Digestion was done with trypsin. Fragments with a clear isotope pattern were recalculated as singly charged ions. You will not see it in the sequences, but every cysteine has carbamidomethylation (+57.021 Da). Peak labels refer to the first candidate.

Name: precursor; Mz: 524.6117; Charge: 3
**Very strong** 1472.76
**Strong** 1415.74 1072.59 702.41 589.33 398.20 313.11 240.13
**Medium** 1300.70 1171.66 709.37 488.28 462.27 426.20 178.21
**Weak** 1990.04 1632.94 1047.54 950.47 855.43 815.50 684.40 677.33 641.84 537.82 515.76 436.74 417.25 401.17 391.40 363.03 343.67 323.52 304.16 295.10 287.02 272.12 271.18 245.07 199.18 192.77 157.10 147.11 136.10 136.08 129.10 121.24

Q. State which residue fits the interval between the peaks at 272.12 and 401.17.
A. The gap comes to 129.05. The residue that fits is glutamate (E), residue mass 129.04.

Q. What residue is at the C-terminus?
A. That is arginine (R).

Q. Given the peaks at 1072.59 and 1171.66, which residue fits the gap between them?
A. The interval measures 99.07 and matches valine (V), residue mass 99.07.

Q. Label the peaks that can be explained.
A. a2 129.10 | b2 157.10 | y4^2+ 271.18 | b3 272.12 | b4 401.17 | y7^2+ 436.74 | y11-H2O^2+ 641.84 | y9 1072.59 | y10 1171.66 | y11 1300.70 | y12 1415.74 | y13 1472.76

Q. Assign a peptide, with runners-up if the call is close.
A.
- VGDEVSIAMEIRPR (very strong, 99%)

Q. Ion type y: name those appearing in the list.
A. y4, y7, y9, y10, y11, y12 and y13.

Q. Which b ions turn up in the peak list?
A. b2, b3 and b4.

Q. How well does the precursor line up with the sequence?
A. The m/z calculates to 524.6119, so the error is -0.3 ppm.